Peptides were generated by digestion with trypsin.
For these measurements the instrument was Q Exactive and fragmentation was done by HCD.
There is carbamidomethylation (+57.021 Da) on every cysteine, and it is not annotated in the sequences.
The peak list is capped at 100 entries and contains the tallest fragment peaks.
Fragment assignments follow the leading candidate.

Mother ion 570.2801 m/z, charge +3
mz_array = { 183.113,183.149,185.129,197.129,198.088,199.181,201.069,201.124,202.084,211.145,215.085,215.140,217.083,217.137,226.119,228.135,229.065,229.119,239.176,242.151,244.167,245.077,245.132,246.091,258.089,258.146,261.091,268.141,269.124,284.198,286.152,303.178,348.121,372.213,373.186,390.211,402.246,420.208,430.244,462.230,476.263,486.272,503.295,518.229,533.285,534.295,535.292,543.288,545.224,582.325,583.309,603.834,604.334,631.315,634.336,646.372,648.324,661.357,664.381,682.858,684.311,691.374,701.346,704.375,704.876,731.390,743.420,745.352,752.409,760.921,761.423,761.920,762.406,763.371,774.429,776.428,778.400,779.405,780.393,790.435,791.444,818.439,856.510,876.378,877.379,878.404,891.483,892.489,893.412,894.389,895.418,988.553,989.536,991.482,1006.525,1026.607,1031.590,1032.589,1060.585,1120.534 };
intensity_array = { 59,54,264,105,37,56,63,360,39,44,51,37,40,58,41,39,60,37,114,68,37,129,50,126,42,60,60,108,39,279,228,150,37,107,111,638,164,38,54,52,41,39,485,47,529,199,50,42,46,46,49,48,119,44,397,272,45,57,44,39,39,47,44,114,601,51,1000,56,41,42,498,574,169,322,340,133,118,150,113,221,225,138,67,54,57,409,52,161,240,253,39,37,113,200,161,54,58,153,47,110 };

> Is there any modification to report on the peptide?
Negative.

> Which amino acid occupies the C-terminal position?
Arginine, symbol R.

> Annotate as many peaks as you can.
y3 at 390.211, y4 at 503.295, y7 at 878.404, y5 at 634.336, b2 at 201.124, y6 at 763.371, y2-NH3 at 286.152, y8 at 991.482, y2 at 303.178, y3-NH3 at 373.186, y9 at 1120.534, internal LGS at 258.146, b2-H2O at 183.113, y4-NH3 at 486.272, internal SME at 348.121

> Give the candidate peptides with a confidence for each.
  TVLGSMELDEMLSQR | secure, 99%

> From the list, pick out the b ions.
b2.

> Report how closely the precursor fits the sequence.
The calculated m/z is 570.2797, so the error is +0.8 ppm.